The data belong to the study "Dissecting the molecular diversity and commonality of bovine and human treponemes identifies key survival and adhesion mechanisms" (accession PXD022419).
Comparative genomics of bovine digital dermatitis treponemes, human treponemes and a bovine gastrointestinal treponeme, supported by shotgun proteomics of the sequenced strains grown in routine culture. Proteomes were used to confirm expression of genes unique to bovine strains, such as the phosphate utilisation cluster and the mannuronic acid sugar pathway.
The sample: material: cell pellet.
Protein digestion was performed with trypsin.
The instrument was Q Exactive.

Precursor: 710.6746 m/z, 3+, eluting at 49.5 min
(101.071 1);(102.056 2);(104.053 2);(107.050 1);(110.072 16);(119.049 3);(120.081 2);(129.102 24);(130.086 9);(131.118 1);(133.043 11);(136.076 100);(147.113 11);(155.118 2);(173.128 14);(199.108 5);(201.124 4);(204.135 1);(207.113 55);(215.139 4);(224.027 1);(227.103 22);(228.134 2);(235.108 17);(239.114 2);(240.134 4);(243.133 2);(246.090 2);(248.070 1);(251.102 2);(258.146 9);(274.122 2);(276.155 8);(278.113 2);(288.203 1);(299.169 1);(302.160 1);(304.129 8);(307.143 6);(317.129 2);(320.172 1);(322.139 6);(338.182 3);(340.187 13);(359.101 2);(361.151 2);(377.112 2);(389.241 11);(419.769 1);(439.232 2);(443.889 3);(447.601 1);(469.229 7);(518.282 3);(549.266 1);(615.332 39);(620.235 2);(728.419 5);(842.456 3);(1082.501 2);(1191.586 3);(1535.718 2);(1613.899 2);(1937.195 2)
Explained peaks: {"y1": 147.113, "y2": 276.155, "y3": 389.241, "y4": 518.282, "y5": 615.332, "y6": 728.419, "y7": 842.456, "y10": 1191.586, "b2": 235.108, "b3": 322.139, "y1-H2O": 129.102, "y1-NH3": 130.086, "y2-H2O": 258.146, "y5-H2O(2+)": 299.169, "b3-H2O": 304.129, "a2": 207.113, "internal SL-CO": 173.128, "internal PE-CO": 199.108, "internal SL": 201.124, "internal EI-CO": 215.139, "internal PE": 227.103, "internal NL": 228.134, "internal EI": 243.133, "internal C[+57.0215]S": 248.070, "internal YS": 251.102, "internal LC[+57.0215]": 274.122, "internal YN": 278.113, "internal LPE": 340.187, "internal C[+57.0215]SE-H2O": 359.101, "internal SLC[+57.0215]": 361.151, "internal C[+57.0215]SE": 377.112, "internal PEIE": 469.229, "E immonium": 102.056, "C(cam) immonium": 133.043, "Y immonium": 136.076}
Ranked matches: {"AYSLC[+57.0215]SEKDAYNLPEIEK": "very strong, 99%"}
Modifications: carbamidomethylation on C5
Chemical formula: C93H144N22O33S
Mass error: +1.5 ppm
Matched intensity: 85%
Bonds covered: 10 of 17
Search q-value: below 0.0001
Protein: ATP-dependent RNA helicase RhlB (Modular protein) (FUT82_12175, A0A0B7GRH9)